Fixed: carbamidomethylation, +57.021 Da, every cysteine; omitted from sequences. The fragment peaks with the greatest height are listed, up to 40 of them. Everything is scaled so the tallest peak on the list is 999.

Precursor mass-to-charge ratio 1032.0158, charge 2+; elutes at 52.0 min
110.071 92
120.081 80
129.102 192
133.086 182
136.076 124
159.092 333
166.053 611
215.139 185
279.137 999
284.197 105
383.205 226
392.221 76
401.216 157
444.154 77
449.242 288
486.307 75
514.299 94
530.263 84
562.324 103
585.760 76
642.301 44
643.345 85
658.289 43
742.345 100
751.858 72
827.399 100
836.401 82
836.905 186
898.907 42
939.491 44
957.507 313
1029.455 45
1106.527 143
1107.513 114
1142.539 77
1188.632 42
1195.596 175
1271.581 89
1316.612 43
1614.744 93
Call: ITWIEGKEPGCETIGLLM[+15.9949] [99%]
Elemental formula: C91H147N21O29S2 | Precursor error: +2.7 ppm | Protein: Egl nine homolog 1 (EGLN1, Q9GZT9) | Protein positions: 256-273 | Order not shown by the fragments: I1-T2, G6-E8, P9-T13
Assignments: 159.092 Imm-W | 166.053 y1 | 215.139 b2 | 279.137 y2 | 284.197 int IGL | 383.205 b3-18 | 392.221 y3 | 401.216 b3 | 444.154 int EPGC | 449.242 y4 | 486.307 a4 | 514.299 b4 | 530.263 int TWIE | 562.324 y5 | 643.345 b5 | 658.289 int PGCETI | 742.345 b13-18^2+ | 827.399 b15-18^2+ | 836.401 b15^2+ | 939.491 b8-18 | 957.507 b8 | 1106.527 y10

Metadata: Organism: Homo sapiens. Sample conditions: strain: HEK293T; medium: DMEM with 10% fetal calf serum and 2 mM glutamine; method: Q Exactive, HCD, label-free. Ion dissociation was performed by HCD.